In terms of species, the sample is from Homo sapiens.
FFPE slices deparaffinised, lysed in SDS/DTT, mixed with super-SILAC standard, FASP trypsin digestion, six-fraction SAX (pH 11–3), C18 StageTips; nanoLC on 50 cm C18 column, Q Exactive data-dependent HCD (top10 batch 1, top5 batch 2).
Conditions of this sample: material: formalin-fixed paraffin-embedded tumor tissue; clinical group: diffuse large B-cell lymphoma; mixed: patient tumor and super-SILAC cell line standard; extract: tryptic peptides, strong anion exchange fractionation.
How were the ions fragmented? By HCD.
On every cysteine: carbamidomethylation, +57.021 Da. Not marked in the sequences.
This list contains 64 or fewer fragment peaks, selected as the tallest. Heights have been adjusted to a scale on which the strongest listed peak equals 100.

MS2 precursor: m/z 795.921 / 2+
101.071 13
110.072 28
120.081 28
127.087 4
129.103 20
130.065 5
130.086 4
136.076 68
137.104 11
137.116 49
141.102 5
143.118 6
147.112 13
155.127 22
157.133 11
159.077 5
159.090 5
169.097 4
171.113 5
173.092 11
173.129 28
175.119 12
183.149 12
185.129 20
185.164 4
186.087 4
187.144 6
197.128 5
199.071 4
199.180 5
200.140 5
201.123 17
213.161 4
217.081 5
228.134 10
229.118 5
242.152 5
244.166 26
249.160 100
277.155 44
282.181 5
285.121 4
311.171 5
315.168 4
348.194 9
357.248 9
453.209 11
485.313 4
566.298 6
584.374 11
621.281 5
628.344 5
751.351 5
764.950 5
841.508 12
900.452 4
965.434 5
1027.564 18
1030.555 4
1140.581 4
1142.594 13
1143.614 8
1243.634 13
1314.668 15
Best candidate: YIATN(deam)GESAVVQLPK (prob. 99%)
Modifications: deamidation on N5
Calculated mass: 1589.8301 Da
Explained intensity: 58%
Bonds covered: 11 of 14
Protein match: Eukaryotic translation initiation factor 2A (EIF2A, Q9BY44)
Precursor neutral mass: 1589.827 Da
Order not shown by the fragments: Y1-I2, S8-V10
Peak annotations: immonium Q 101.071; y1-H2O 129.103; y1-NH3 130.086; immonium Y 136.076; internal AV-CO 143.118; y1 147.112; internal IA-CO 157.133; internal SA 159.077; internal AV 171.113; internal AT 173.092; internal IA 185.129; internal TN(deam)-H2O 199.071; internal VQ-CO 200.140; internal TN(deam) 217.081; internal VQ 228.134; y2 244.166; a2 249.160; b2 277.155; b3 348.194; y3 357.248; y4 485.313; y5 584.374; b6 621.281; y8 841.508; y10 1027.564; y11 1142.594; y12 1243.634; y13 1314.668